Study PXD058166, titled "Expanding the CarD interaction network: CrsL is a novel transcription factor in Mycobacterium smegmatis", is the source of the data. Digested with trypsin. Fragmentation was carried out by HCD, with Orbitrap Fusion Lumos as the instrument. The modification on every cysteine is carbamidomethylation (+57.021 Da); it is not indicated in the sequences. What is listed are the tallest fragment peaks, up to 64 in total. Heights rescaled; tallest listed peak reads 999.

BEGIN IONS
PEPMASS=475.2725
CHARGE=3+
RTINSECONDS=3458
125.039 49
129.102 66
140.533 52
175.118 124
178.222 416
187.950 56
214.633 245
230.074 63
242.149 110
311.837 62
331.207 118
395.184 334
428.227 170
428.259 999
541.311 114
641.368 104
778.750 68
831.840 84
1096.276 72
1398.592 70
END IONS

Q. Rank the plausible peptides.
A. IQWILENVPGVR
Conf.: firm, 99%

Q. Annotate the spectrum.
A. y4+ 428.259, y4++ 214.633, b3+ 428.227, y1+ 175.118, y3+ 331.207, b4+ 541.311, b2+ 242.149, y6+ 641.368

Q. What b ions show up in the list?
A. b2, b3 and b4.